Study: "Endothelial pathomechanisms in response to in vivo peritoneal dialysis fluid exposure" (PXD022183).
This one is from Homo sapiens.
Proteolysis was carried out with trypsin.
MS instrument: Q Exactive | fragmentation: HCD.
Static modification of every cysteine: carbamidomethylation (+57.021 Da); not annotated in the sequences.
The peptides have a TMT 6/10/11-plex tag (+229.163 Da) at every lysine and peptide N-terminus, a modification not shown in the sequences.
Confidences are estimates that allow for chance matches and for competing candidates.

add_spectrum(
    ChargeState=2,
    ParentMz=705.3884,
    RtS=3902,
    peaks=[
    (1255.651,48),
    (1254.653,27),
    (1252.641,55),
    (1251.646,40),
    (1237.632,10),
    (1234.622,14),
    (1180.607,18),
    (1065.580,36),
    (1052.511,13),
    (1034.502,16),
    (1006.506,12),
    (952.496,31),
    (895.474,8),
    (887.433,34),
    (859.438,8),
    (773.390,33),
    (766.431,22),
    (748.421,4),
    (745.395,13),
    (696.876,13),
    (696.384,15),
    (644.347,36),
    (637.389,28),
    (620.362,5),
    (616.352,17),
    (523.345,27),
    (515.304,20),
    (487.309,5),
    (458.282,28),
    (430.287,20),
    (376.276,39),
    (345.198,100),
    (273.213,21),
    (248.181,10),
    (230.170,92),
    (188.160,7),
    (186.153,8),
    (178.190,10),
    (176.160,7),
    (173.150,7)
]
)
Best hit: DLGEENFK (confident, 99%)
Modified residues: only the fixed ones
Elemental formula: C57[13C]8H102N12[15N]2O20
Matched intensity: 69%
Backbone bonds with an ion: 7 of 7
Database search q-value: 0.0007
Protein match: Albumin (ALB, P02768)
Neutral mass: 1408.762 Da
Residues the ladder does not order: none
Interpreted peaks: 230.17 cleaved tag | 345.20 b1 | 376.28 y1 | 430.29 a2 | 458.28 b2 | 487.31 a3 | 515.30 b3 | 523.35 y2 | 616.35 a4 | 620.36 y3-NH3 | 637.39 y3 | 644.35 b4 | 696.38 parent-H2O 2+ | 696.88 parent-NH3 2+ | 745.40 a5 | 748.42 y4-H2O | 766.43 y4 | 773.39 b5 | 859.44 a6 | 887.43 b6 | 895.47 y5 | 952.50 y6 | 1006.51 a7 | 1034.50 b7 | 1065.58 y7